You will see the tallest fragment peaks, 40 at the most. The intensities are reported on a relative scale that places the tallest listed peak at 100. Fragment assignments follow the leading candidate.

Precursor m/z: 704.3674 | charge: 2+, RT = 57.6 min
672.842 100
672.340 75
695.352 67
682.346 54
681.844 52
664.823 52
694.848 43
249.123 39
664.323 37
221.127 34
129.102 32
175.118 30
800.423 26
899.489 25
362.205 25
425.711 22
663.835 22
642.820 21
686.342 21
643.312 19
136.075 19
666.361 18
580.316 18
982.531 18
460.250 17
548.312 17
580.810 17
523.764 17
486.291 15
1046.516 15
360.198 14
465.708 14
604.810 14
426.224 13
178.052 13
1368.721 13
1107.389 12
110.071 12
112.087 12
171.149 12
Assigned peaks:
112.09  imm R-17
175.12  y1
221.13  a2
249.12  b2
360.20  b6-17^2+
362.21  b3
460.25  y4
523.76  y9^2+
548.31  y10-64^2+
580.32  y10^2+
695.35  prec-18^2+
800.42  y7
899.49  y8
982.53  y9-64
1046.52  y9
Plausible peptides:
1) TFIM[Oxidation]VKPDGVER: high
Modifications: oxidation on M4; Theoretical neutral mass: 1406.7228 Da; Share of listed intensity explained: 34%; Source protein: Nucleoside diphosphate kinase (ndk, A0ABM5LXW5); Protein's organism: Bacillus atrophaeus

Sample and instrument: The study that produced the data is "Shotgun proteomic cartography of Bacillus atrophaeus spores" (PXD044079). The origin of the sample is Bacillus atrophaeus ATCC 9372. Protease used: trypsin. What were the spectra measured on? Q Exactive HF.